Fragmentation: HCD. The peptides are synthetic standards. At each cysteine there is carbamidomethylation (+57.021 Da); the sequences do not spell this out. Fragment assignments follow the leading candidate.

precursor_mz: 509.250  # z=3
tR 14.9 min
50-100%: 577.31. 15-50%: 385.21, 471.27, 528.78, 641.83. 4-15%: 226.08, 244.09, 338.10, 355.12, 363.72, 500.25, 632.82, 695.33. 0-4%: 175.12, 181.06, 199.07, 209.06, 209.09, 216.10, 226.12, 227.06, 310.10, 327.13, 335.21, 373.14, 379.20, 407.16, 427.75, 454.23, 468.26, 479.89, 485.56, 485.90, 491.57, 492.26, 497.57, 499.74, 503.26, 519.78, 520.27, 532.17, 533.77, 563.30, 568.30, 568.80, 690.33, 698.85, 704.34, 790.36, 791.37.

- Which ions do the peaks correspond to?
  {"y10++": 577.31, "y10+++": 385.21, "y8++": 471.27, "y9++": 528.78, "y11++": 641.83, "y6++": 363.72, "b2-H2O": 226.08, "y11-H2O++": 632.82, "b2": 244.09, "b3-H2O": 355.12, "y12++": 698.85, "y7++": 427.75, "y10-NH3++": 568.80, "y9-H2O++": 519.78, "y10-H2O++": 568.30, "y9-NH3++": 520.27, "y5++": 335.21, "b3": 373.14, "y1": 175.12, "b2-NH3": 227.06, "y12-NH3++": 690.33, "a2": 216.10}

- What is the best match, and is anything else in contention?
  ENEPDSQGPIQRR (0.99)